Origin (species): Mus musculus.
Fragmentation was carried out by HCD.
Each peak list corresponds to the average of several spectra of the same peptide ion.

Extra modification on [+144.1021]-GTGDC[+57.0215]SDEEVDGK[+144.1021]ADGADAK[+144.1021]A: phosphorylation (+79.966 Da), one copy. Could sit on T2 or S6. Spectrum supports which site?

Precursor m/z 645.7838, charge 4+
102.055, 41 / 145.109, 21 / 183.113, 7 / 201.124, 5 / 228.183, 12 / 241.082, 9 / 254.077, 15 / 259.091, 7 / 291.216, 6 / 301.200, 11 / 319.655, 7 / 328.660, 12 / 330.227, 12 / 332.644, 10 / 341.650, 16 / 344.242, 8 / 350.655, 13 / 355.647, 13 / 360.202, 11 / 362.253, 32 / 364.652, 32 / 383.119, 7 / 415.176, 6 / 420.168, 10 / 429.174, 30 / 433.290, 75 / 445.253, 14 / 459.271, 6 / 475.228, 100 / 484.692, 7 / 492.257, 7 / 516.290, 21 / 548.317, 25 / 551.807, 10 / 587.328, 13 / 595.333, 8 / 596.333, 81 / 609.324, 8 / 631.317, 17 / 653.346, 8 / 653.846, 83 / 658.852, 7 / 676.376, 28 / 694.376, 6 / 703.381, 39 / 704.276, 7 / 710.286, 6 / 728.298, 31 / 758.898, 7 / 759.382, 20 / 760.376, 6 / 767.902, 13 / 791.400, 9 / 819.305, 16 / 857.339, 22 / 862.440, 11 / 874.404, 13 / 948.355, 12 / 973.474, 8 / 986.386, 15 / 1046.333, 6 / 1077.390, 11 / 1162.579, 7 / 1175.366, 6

Site assignment: S6 ([+144.1021]-GTGDC[+57.0215]S[+79.9663]DEEVDGK[+144.1021]ADGADAK[+144.1021]A). The observation of b3 at 360.202 and b4 at 475.228 is consistent with S6 and inconsistent with T2.

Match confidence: 99%
Peak assignments: 362.25 (y2 +K[+144.1021]A), 433.29 (y3 +A), 548.32 (y4 +D), 676.38 (y6 +GA), 791.40 (y7 +D), 862.44 (y8 +A), 596.33 (y10 2+ +GK[+144.1021]), 653.85 (y11 2+ +D), 703.38 (y12 2+ +V), 767.90 (y13 2+ +E), 360.20 (b3 +[+144.1021]-GTG), 475.23 (b4 +D), 1046.33 (b8), 1175.37 (b9 +E), 344.24 (y2-H2O), 587.33 (y10-H2O 2+), 694.38 (y12-H2O 2+), 758.90 (y13-H2O 2+), 759.38 (y13-NH3 2+), 704.28 (b6-H3PO4), 819.31 (b7-H3PO4), 948.36 (b8-H3PO4), 1077.39 (b9-H3PO4), 241.08 (internal EE-H2O), 259.09 (internal EE), 330.23 (internal GK[+144.1021]), 445.25 (internal DGK[+144.1021]), 459.27 (internal K[+144.1021]AD), 516.29 (internal DGK[+144.1021]A), 102.06 (imm E), 145.11 (tag ion)